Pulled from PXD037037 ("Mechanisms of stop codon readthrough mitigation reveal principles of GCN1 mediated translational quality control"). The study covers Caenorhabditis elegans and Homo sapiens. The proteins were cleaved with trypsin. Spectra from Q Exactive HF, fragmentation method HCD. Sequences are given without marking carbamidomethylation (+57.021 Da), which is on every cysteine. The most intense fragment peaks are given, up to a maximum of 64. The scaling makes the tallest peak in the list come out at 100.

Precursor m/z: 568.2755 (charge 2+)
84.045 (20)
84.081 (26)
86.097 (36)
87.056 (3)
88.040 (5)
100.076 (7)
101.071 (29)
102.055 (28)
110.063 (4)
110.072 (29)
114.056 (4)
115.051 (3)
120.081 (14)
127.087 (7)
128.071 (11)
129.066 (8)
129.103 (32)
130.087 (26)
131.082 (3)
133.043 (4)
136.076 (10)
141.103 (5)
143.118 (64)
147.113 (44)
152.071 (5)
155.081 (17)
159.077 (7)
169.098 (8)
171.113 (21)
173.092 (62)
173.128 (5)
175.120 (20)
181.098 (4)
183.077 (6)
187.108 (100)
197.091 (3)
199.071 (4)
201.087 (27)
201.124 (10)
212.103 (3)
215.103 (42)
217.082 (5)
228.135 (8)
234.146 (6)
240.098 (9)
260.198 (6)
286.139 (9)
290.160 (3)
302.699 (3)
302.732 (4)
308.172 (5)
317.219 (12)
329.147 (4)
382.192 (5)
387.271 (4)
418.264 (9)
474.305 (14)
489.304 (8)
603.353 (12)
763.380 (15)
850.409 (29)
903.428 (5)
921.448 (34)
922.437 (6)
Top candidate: DVASCESLVR
Probability correct: 0.99
Mods: only the fixed ones | Chemical formula: C45H78N14O18S | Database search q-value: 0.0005 | From protein: Spectrin beta chain (sma-1, G5EFW3) | Protein positions: 3501-3510 | Observed mass: 1134.536 Da | Order not fixed by the main ion series: D1-V2, L8-V9
Peak annotations:
84.045 (20) = imm(E-H2O)
84.081 (26) = unassigned
86.097 (36) = imm(L/I)
87.056 (3) = unassigned
88.040 (5) = a1
100.076 (7) = unassigned
101.071 (29) = unassigned
102.055 (28) = imm(E)
110.063 (4) = unassigned
110.072 (29) = unassigned
114.056 (4) = unassigned
115.051 (3) = unassigned
120.081 (14) = unassigned
127.087 (7) = unassigned
128.071 (11) = unassigned
129.066 (8) = unassigned
129.103 (32) = unassigned
130.087 (26) = unassigned
131.082 (3) = unassigned
133.043 (4) = imm(C(cam))
136.076 (10) = unassigned
141.103 (5) = unassigned
143.118 (64) = unassigned
147.113 (44) = unassigned
152.071 (5) = unassigned
155.081 (17) = unassigned
159.077 (7) = unassigned
169.098 (8) = unassigned
171.113 (21) = unassigned
173.092 (62) = unassigned
173.128 (5) = unassigned
175.120 (20) = y1
181.098 (4) = unassigned
183.077 (6) = unassigned
187.108 (100) = a2
197.091 (3) = b2-H2O
199.071 (4) = unassigned
201.087 (27) = unassigned
201.124 (10) = unassigned
212.103 (3) = unassigned
215.103 (42) = b2
217.082 (5) = unassigned
228.135 (8) = unassigned
234.146 (6) = unassigned
240.098 (9) = unassigned
260.198 (6) = unassigned
286.139 (9) = b3
290.160 (3) = unassigned
302.699 (3) = unassigned
302.732 (4) = unassigned
308.172 (5) = unassigned
317.219 (12) = unassigned
329.147 (4) = unassigned
382.192 (5) = y6^2+
387.271 (4) = y3
418.264 (9) = unassigned
474.305 (14) = y4
489.304 (8) = unassigned
603.353 (12) = y5
763.380 (15) = y6
850.409 (29) = y7
903.428 (5) = y8-H2O
921.448 (34) = y8
922.437 (6) = unassigned